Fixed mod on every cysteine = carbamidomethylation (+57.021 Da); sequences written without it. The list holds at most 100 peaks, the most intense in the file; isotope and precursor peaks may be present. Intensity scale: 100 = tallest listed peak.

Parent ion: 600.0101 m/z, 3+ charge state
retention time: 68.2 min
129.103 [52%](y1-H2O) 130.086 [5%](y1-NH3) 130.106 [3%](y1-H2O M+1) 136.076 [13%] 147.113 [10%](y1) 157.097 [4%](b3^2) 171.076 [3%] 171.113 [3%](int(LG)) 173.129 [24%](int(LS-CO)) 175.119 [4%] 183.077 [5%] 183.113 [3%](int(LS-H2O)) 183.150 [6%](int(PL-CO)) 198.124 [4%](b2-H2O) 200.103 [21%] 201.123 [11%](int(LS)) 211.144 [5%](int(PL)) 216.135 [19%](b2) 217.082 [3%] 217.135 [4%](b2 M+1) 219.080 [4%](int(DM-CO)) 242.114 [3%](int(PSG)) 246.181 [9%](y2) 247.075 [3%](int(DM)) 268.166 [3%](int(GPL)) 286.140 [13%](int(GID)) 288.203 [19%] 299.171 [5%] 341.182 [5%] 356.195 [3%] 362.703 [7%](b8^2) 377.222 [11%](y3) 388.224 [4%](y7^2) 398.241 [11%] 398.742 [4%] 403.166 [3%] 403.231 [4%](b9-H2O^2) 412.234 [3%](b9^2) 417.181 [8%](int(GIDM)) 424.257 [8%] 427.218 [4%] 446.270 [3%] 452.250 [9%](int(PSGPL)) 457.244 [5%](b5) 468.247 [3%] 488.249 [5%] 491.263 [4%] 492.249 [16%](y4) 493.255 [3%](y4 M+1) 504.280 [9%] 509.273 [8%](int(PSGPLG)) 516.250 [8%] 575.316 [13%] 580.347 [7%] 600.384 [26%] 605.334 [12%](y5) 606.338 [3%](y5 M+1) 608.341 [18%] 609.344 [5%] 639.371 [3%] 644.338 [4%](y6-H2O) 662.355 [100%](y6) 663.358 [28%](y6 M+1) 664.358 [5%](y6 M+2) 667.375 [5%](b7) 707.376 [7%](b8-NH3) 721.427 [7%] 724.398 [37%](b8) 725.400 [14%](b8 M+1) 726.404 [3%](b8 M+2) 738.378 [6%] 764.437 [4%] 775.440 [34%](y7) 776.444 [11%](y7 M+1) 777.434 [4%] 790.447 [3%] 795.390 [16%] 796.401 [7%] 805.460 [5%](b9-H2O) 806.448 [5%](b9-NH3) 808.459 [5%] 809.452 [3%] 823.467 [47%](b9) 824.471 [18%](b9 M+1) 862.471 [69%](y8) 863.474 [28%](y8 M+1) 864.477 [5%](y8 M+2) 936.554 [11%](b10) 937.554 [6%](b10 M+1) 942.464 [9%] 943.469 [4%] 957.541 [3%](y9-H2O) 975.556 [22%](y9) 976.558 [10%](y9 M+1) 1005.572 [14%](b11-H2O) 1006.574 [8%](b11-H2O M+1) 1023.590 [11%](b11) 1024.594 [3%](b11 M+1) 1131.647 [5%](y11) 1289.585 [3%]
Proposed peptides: {"SKPSGPLGVLSIGIDMVK": "99%"}
Calculated mass: 1797.0070 Da
Precursor mass error: +0.8 ppm
Matched intensity: 73%
Cleavages seen: 14 of 17
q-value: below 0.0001
Protein's organism: Photorhabdus laumondii
Measured neutral mass: 1797.008 Da
Probable co-eluting peptide: AQVPLSEMFGYATDLR/3 at m/z 599.97, with 175.119 (y1), 200.103 (b2), 288.203 (y2), 299.171 (b3), 504.280 (y4), 575.316 (y5), 738.378 (y6), 795.390 (y7), 942.464 (y8), 1289.585 (y11)

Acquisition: organism=Photorhabdus laumondii. Enzyme used for proteolysis: trypsin. Recorded on Q Exactive.